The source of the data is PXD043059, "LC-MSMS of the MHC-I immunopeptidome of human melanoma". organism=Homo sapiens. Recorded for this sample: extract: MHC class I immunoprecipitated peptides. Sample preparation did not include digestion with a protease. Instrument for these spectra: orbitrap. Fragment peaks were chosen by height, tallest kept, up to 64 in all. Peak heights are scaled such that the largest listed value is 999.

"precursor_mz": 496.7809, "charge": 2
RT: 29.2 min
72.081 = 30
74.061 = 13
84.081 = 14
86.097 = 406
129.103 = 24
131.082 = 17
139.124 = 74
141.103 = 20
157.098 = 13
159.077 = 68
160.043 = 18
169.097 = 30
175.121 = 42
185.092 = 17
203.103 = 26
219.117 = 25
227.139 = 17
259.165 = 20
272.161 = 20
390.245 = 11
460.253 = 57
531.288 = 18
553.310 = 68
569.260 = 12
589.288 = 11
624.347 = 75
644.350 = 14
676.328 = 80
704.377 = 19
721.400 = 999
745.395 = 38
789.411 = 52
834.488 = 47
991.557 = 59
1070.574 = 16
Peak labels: [(84.081, "immonium K-NH3"), (86.097, "immonium L/I"), (131.082, "a2+"), (141.103, "internal PA-CO"), (159.077, "b2+"), (169.097, "internal PA"), (175.121, "y1+"), (272.161, "b3+"), (390.245, "y3+"), (553.310, "y4+"), (624.347, "y5+"), (704.377, "y6-NH3+"), (721.400, "y6+"), (834.488, "y7+")]
Candidate: SAIPAYSKR [0.99]
Elemental formula: C44H73N13O13
Theoretical neutral mass: 991.5451 Da
Precursor error: +2.2 ppm
Intensity explained: 74%
Cleavages seen: 6 of 8
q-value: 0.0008
Protein match: Serine palmitoyltransferase 1 (SPTLC1, O15269)
Precursor neutral mass: 991.547 Da